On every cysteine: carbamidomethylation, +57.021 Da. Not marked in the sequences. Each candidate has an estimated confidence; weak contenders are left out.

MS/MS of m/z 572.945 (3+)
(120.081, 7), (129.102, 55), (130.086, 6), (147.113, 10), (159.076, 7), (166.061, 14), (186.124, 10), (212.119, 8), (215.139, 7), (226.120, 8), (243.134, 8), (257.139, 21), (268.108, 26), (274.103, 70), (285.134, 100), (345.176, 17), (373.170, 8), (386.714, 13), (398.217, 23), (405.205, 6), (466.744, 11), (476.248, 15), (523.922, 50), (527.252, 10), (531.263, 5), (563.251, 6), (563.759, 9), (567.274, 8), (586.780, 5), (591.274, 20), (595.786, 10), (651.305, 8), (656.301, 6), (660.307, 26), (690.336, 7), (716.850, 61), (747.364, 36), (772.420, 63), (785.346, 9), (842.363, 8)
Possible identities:
* FHIEEEGKGVDASGNK	very strong
Molecular formula: C73H113N21O27
Theoretical neutral mass: 1715.8115 Da
Share of listed intensity explained: 78%
Backbone bonds with an ion: 13 of 15
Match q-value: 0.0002
Protein: Phosphoglycerate kinase (PSYICH_LOCUS11783, A0A9P0D9P9)
Protein positions: 151-166
Residues whose order the peaks leave open: S13-N15
Ion assignments:
b2 285.13
int(DAS) 274.10
y14^2 716.85
y1-H2O 129.10
y15^3 523.92
y8 747.36
y13^2 660.31
b3 398.22
a2 257.14
y6 591.27
y5 476.25
y10^2 466.74
y12^2 595.79
y1 147.11
int(GK) 186.12
b6 785.35
y13-H2O^2 651.31
b7 842.36
int(IE) 243.13
precursor-NH3^3 567.27
int(VDAS) 373.17
y7 690.34
immonium F 120.08
int(AS) 159.08
int(IE-CO) 215.14
y1-NH3 130.09
b5 656.30
y4 405.21
y11^2 531.26
y12-H2O^2 586.78

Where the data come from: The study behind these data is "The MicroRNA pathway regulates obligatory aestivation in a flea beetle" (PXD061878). Species sampled: Psylliodes chrysocephalus. Recorded for this sample: material: whole body, adult females (pool of 4). Proteins were digested with trypsin. The instrument was Q Exactive, and the fragmentation method was HCD.